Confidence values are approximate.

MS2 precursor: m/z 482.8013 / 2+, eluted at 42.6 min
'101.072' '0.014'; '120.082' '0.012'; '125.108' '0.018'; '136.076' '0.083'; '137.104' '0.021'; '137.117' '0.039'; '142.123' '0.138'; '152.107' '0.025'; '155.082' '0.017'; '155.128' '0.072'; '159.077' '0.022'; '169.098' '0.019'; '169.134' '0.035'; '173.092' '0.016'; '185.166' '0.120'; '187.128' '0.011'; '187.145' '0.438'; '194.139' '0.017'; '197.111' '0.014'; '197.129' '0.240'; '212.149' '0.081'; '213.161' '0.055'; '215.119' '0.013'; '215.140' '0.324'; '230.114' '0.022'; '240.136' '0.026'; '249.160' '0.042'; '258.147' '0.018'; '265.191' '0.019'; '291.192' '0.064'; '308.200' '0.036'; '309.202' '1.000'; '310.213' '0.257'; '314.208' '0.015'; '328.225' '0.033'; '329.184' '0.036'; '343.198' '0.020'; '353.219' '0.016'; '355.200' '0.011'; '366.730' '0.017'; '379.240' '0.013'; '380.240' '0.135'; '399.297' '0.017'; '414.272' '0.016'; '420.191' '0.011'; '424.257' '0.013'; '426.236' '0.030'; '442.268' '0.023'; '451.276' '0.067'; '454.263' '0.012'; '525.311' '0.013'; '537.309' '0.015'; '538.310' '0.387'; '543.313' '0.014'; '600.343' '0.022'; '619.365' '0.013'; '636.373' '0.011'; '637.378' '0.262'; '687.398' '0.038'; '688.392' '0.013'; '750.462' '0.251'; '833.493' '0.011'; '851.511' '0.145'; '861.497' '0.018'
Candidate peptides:
1) ITLVSAAPGK[Label:13C(6)15N(2)], very strong
Modified residues: a heavy SILAC label on K10; Calculated monoisotopic mass: 963.5844 Da; Intensity explained: 84%; Bonds covered: 9 of 9; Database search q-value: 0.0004; Organism: Homo sapiens
Labelled peaks:
137.117  y1-18
155.082  int PG
155.128  y1
159.077  int SA
169.098  int AP
185.166  int LV-28
187.145  a2
194.139  y2-18
197.129  b2-18
212.149  y2
213.161  int LV
215.140  b2
230.114  int SAA
240.136  int AAP
258.147  int VSA
291.192  y3-18
309.202  y3
310.213  b3-18
314.208  int TLV
328.225  b3
329.184  int VSAA
366.730  y8-18^2
380.240  y4
451.276  y5
538.310  y6
619.365  y7-18
637.378  y7
750.462  y8
833.493  y9-18
851.511  y9

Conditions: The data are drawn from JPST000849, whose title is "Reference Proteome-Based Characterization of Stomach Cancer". The analysed material came from Homo sapiens. Recorded for this sample: strain: SNU-5; material: cells; health: stomach cancer; fraction: fraction 7. The protease here was trypsin. Mass spectrometer Q Exactive, fragmentation HCD.